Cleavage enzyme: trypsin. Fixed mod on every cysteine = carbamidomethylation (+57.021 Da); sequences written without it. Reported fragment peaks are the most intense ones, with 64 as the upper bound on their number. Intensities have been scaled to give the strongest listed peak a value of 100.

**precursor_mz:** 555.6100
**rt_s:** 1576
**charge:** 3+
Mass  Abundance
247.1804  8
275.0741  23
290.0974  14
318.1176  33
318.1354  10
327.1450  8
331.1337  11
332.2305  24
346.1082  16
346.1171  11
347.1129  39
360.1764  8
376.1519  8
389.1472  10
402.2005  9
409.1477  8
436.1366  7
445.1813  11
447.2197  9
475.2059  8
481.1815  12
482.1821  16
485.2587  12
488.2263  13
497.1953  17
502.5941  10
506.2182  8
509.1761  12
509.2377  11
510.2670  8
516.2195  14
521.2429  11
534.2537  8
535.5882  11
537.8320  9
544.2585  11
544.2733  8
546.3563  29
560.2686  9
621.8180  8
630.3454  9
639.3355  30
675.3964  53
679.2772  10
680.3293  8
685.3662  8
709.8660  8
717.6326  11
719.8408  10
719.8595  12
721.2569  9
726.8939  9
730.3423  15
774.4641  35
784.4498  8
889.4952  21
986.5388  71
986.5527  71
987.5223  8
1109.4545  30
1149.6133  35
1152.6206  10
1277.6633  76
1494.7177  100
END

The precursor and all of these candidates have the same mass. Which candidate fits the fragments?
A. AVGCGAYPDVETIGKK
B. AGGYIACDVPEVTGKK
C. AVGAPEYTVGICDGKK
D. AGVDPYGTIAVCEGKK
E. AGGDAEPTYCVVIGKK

Answer: A
How many b and y ions does each candidate match? 13 for A, 1 for B, 2 for C, 1 for D and 1 for E.

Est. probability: 99%
Ion assignments: y14 = 1494.7177; y12 = 1277.6633; y9 = 986.5527; y6 = 675.3964; y7 = 774.4641; y10 = 1149.6133; y12++ = 639.3355; y5 = 546.3563; y3 = 332.2305; y8 = 889.4952; b6 = 516.2195; a6 = 488.2263; y9-NH3++ = 485.2587; b5 = 445.1813; int. GCGA = 346.1171; b7 = 679.2772